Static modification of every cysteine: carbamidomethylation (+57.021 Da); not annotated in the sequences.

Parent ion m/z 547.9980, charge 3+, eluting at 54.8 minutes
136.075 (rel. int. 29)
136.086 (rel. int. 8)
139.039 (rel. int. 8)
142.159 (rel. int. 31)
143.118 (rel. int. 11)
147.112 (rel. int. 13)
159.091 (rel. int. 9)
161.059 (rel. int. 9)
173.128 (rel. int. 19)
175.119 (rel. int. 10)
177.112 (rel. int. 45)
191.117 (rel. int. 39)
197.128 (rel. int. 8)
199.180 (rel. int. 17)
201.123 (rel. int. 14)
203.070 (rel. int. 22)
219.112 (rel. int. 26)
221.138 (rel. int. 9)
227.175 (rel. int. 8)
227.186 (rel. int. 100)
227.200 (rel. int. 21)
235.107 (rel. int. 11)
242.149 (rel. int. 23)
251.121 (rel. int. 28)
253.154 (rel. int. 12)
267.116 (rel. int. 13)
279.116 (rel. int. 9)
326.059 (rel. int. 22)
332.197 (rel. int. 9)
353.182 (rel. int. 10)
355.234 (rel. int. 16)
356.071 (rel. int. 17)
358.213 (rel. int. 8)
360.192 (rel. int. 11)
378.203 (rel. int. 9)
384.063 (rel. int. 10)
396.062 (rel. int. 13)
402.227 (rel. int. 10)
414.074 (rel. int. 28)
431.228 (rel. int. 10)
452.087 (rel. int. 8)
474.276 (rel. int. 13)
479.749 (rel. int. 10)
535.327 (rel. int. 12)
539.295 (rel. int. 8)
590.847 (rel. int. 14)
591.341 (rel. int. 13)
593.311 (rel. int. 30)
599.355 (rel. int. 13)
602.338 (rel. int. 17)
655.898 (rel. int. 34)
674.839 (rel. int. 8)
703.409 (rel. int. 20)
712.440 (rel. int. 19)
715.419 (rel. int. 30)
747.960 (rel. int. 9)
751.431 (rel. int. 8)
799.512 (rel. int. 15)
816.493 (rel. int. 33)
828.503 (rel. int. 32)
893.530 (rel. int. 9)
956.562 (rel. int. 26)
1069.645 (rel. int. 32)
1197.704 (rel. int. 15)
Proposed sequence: FAIIQLQLLQGNRK, probability 0.99
Modified residues: none
Formula: C75H128N22O19
Theoretical neutral mass: 1640.9726 Da
Matched intensity: 33%
Bonds covered: 11 of 13
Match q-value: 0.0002
Protein match: Signal recognition particle subunit SRP72 (Srp72, Q5BHY9)
Residues: 371-384
Protein's organism: Drosophila melanogaster
Neutral mass: 1640.972 Da
Peak assignments: y1+ 147.11 | a2+ 191.12 | b2+ 219.11 | b3+ 332.20 | int. IIQ 355.23 | y6++ 358.21 | y4+ 474.28 | y9++ 535.33 | y10-NH3++ 590.85 | y10++ 599.36 | y5+ 602.34 | y11++ 655.90 | y12++ 712.44 | y6+ 715.42 | y13++ 747.96 | y7+ 828.50 | y8+ 956.56 | y9+ 1069.65 | y10+ 1197.70

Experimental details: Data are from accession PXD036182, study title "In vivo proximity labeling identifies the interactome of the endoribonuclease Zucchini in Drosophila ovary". Species: Drosophila melanogaster. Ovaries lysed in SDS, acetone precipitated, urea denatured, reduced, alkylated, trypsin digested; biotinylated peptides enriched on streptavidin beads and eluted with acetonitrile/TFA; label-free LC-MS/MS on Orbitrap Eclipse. Recorded for this sample: material: ovary; extract: streptavidin-enriched biotinylated peptides. The protein sample was treated with trypsin for digestion. Precursors were fragmented using HCD; instrument: Orbitrap Eclipse.